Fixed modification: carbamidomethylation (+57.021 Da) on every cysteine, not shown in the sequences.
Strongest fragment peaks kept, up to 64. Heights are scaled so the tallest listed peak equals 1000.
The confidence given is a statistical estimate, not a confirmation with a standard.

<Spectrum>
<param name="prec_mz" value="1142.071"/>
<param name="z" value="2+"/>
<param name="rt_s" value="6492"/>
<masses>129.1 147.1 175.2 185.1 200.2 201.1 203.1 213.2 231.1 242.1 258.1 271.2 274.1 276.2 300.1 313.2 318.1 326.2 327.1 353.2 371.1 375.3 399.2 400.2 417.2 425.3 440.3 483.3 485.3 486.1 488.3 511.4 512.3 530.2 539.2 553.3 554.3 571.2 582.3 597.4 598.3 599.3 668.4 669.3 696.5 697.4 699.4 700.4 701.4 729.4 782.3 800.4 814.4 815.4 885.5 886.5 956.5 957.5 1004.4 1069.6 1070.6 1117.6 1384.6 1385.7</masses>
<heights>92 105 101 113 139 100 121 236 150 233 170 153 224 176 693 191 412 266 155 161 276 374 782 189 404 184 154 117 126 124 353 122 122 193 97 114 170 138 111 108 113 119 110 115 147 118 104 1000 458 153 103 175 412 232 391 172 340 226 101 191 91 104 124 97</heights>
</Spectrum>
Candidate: DDSVIQAAVDEALAANPDIVEK (almost certain)
Modifications: none
Elemental formula: C97H159N25O38
Calculated mass: 2282.1278 Da
Bond coverage: 16 of 21
From protein: Aspartyl/glutamyl-tRNA(Asn/Gln) amidotransferase subunit B (gatB, A0QUX1)
Residues: 442-463
Stretches of unproven order: Q6-A7, D10-A12, P17-D18
Peak annotations:
- y1-H2O, 129.1
- y1, 147.1
- a2, 203.1
- b2-H2O, 213.2
- b2, 231.1
- y2-H2O, 258.1
- y2, 276.2
- b3-H2O, 300.1
- b3, 318.1
- y3, 375.3
- b4-H2O, 399.2
- b4-H2O iso1, 400.2
- b4, 417.2
- y4, 488.3
- b5-H2O, 512.3
- b5, 530.2
- y6, 700.4
- y6 iso1, 701.4
- b7, 729.4
- b8-H2O, 782.3
- b8, 800.4
- y7, 814.4
- y7 iso1, 815.4
- y8, 885.5
- y8 iso1, 886.5
- y9, 956.5
- y9 iso1, 957.5
- y10, 1069.6
- y10 iso1, 1070.6
- y13, 1384.6
- y13 iso1, 1385.7

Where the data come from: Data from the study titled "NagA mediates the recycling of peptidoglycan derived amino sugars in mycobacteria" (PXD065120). Sample organism: Mycolicibacterium smegmatis. The sample: material: whole cells; medium: Middlebrook 7H9; time: mid-exponential phase (OD600 0.8); genotype: wild type. Protease used: trypsin. Source instrument: Orbitrap Fusion. Fragments were measured at unit resolution, so match them within 0.5 m/z.